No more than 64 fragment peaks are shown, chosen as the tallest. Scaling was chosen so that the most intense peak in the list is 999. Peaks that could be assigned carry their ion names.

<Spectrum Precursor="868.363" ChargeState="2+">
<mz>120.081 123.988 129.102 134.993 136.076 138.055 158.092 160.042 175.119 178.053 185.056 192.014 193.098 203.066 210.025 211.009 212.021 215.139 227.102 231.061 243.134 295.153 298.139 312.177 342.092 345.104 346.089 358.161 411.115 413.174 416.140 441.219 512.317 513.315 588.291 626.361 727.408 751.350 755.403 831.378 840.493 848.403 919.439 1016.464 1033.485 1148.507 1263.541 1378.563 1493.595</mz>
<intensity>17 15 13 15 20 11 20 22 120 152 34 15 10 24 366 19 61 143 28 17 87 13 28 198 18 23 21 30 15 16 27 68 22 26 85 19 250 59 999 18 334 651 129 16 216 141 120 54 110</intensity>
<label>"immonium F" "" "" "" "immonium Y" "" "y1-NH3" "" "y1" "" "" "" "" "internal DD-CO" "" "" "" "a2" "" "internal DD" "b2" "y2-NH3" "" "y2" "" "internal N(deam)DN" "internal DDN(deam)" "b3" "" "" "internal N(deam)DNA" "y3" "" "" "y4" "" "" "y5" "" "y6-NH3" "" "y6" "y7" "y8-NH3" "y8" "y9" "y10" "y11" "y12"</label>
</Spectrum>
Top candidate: IEDDN(deam)DNAPYFEHR
Assignment confidence: high
PTMs: deamidation on N5
Formula: C74H102N20O29
Theoretical neutral mass: 1734.7122 Da
Backbone bonds with an ion: 12 of 13
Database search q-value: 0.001
From protein: Desmocollin-1 (DSC1, Q08554)
Residues: 232-245
Precursor neutral mass: 1734.711 Da
Order taken from the database: I1-E2

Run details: Sample source (organism): Homo sapiens. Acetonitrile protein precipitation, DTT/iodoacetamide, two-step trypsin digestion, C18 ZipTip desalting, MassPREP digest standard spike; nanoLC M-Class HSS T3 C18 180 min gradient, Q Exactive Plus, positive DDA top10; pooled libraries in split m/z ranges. The sample: material: eccrine sweat; clinical group: healthy. Peptides were produced with trypsin as the protease. The instrument was Q Exactive Plus. Peaks come from MaxQuant's processed lists, in which most multiply charged fragments are given as 1+.